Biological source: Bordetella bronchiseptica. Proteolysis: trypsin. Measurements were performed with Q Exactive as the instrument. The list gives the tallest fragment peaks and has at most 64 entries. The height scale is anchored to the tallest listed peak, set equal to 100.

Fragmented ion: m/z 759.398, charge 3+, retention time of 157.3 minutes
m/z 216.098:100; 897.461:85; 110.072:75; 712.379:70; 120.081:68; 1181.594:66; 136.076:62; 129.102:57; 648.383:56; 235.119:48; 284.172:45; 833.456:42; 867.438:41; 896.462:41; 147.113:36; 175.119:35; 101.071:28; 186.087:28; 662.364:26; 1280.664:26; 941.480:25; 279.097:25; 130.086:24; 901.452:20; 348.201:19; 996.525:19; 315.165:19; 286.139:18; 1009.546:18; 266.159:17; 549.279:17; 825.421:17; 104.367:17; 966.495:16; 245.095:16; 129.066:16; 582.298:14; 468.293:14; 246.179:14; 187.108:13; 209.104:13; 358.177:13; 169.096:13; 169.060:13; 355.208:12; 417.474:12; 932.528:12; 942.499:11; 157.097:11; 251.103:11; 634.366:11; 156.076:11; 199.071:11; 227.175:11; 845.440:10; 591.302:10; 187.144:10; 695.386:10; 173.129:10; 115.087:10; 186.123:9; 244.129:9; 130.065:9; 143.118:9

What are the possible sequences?
TNVPHIYAIGDVVGQPM[+15.9949]LAHK
Match confidence: confident, 99%

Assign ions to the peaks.
imm Q (101.071) | imm H (110.072) | y1-18 (129.102) | y1-17 (130.086) | imm Y (136.076) | y1 (147.113) | internal-VG (157.097) | internal-GQ (186.087) | b2-17 (199.071) | internal-AH (209.104) | b2 (216.098) | internal-PH (235.119) | internal-PM[+15.9949] (245.095) | y2-18 (266.159) | y2 (284.172) | internal-IGD (286.139) | b3 (315.165) | internal-PHI (348.201) | y3 (355.208) | internal-PM[+15.9949]L (358.177) | y4 (468.293) | b5 (549.279) | b11-18^2 (582.298) | b11^2 (591.302) | a6 (634.366) | y6-64 (648.383) | b6 (662.364) | internal-PHIYAI (695.386) | y6 (712.379) | b7 (825.421) | b8 (896.462) | y8 (897.461) | y9-64 (932.528) | y9 (996.525) | b9 (1009.546) | b11 (1181.594) | b12 (1280.664)

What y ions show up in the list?
y1, y2, y3, y4, y6, y8 and y9.

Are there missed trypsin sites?
Missed cleavages: none.